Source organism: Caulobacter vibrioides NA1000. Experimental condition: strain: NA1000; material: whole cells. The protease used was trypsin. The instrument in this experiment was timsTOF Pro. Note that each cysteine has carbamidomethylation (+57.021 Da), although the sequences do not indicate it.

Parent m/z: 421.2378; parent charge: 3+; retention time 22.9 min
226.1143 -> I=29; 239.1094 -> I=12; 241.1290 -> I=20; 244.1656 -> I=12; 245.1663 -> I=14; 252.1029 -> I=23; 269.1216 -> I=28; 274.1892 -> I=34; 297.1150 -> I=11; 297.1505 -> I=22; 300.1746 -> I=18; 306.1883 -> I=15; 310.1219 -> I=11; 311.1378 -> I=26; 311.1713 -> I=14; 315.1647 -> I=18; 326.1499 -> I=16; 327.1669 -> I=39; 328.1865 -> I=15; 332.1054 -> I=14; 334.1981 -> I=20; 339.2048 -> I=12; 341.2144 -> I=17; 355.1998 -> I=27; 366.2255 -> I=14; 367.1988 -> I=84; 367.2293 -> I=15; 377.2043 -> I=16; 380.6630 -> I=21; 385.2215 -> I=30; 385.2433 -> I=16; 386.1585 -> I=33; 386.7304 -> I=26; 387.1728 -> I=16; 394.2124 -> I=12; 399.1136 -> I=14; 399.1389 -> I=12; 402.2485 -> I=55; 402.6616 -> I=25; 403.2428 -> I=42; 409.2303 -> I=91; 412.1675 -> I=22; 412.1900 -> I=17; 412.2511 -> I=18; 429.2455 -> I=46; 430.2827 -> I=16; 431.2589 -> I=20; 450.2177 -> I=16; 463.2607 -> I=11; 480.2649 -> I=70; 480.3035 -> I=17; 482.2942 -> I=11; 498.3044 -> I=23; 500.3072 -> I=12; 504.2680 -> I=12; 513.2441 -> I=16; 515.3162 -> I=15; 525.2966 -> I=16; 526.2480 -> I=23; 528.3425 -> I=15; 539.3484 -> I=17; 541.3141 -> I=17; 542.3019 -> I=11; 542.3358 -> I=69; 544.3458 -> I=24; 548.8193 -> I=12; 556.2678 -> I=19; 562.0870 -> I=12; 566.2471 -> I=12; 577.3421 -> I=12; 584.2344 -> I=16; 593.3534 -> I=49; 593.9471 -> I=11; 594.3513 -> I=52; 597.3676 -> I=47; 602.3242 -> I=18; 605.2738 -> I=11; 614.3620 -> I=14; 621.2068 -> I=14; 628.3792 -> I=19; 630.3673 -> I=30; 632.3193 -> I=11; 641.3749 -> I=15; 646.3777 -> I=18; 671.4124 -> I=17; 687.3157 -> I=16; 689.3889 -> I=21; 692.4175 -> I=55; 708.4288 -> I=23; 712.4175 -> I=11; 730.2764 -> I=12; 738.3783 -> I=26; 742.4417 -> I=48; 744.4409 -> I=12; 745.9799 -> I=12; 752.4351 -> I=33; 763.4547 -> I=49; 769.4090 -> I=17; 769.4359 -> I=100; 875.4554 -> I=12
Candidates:
  LAGEQAVLAHPR | 90%
Mods: none; Theoretical neutral mass: 1260.6939 Da; Intensity explained: 13%; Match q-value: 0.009; Source protein: dTDP-4-dehydrorhamnose reductase (CCNA_03730, A0A0H3CFS1); Organism: Caulobacter vibrioides; Measured neutral mass: 1260.692 Da
Fragment matches:
| m/z | ion |
|---|---|
| 409.2303 | y3 |
| 480.2649 | y4 |
| 593.3534 | y5 |
| 692.4175 | y6 |
| 763.4547 | y7 |